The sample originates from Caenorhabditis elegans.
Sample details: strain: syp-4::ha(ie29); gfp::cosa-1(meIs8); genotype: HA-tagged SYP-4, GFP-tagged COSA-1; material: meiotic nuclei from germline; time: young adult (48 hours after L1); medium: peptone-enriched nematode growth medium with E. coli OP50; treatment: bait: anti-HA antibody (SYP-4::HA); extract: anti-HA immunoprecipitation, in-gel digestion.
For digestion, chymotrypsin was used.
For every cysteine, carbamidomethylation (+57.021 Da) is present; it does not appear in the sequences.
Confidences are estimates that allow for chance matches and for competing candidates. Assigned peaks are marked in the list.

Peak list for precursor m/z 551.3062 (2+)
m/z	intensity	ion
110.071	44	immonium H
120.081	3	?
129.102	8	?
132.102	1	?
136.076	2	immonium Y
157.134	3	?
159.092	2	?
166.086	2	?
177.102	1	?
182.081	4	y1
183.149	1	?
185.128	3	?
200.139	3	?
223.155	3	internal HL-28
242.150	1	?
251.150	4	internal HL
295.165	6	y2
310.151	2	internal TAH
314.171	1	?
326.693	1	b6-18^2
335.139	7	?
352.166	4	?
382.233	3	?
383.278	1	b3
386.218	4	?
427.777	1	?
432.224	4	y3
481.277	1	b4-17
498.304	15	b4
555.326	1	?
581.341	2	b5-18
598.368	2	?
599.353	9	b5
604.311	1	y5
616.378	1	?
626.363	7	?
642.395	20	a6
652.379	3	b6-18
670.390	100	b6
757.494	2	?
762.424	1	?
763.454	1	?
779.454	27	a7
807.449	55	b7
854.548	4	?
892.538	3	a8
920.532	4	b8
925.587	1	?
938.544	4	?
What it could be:
1) RLIDTAHLY, 99%
PTMs: none
Molecular formula: C50H80N14O14
Theoretical neutral mass: 1100.5978 Da
Neutral mass: 1100.598 Da